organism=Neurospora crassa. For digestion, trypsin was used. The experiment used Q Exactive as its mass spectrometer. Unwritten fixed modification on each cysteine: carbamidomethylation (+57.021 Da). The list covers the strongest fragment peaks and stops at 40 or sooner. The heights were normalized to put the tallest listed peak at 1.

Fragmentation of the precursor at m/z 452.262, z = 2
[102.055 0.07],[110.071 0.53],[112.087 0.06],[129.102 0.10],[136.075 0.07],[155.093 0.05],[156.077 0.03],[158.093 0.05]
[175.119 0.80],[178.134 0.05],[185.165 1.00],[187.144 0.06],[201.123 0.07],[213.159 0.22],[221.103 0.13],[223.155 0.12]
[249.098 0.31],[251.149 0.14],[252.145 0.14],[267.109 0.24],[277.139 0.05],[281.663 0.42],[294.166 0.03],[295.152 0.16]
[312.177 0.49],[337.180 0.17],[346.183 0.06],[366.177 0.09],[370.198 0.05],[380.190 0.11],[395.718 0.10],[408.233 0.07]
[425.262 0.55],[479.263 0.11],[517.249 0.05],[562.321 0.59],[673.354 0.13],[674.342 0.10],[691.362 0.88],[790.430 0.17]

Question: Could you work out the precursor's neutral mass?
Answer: (m/z − 1.00728) × 2 = 902.509 Da.

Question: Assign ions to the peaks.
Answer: y1 +R (175.12); y2 +H (312.18); y3 +I (425.26); y6 +HEV (790.43); y6^2+ (395.72); b2 +LH (251.15); b3 +E (380.19); b4 +V (479.26); y1-NH3 (158.09); y2-H2O (294.17); y2-NH3 (295.15); y3-NH3 (408.23); a2 (223.16); int. HEV (366.18); Imm-E (102.06); Imm-H (110.07); Imm-R-NH3 (112.09)

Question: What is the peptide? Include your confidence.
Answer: LHEVIHR
Probability: 99%

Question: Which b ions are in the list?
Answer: b2, b3 and b4.

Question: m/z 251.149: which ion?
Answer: You are looking at b2 at m/z 251.149, which corresponds to the first 2 residues (LH), charge 1+.

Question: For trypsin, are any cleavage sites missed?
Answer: Count: 0.

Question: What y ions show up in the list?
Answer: y1, y2, y3 and y6.